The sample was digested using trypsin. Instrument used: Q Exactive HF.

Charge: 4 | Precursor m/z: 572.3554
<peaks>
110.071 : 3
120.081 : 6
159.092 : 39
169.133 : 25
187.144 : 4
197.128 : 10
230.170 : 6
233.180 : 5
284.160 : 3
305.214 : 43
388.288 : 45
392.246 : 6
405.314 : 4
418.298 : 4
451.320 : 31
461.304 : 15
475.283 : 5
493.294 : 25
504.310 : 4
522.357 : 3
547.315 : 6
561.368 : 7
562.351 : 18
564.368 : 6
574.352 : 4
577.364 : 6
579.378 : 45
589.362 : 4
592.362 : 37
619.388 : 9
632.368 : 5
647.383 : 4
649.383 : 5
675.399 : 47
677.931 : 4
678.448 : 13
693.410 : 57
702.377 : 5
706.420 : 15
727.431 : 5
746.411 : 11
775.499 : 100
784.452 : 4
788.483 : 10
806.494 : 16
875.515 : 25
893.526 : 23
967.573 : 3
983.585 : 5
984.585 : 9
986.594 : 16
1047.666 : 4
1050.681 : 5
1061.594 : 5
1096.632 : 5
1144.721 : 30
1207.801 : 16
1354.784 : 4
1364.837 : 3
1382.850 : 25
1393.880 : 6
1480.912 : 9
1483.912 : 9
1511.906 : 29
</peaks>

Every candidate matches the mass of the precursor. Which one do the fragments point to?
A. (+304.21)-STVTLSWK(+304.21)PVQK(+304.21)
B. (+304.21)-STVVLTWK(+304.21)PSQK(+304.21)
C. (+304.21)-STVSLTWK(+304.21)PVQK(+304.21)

(+304.21)-STVTLSWK(+304.21)PVQK(+304.21), option A. Looking at matched b and y ions, we get 14 for A, 5 for B and 11 for C.

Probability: 99%
Fragment assignments: y1 +K(+304.21) 451.320, y2 +Q 579.378, y3 +V 678.448, y4 +P 775.499, y5 +K(+304.21) 1207.801, y6 +W 1393.880, y7 +S 1480.912, b1 +(+304.21)-S 392.246, b2 +T 493.294, b3 +V 592.362, b4 +T 693.410, b5 +L 806.494, b6 +S 893.526, b8 +WK(+304.21) 1511.906, y2-H2O 561.368, y2-NH3 562.351, b2-H2O 475.283, b3-H2O 574.352, b4-H2O 675.399, b5-H2O 788.483, b6-H2O 875.515, b7-H2O 1061.594, a3 564.368, a8 1483.912, int PV-CO 169.133, int PV 197.128, int WK(+304.21) 619.388, int SWK(+304.21) 706.420, immonium W 159.092, cleaved tag 305.214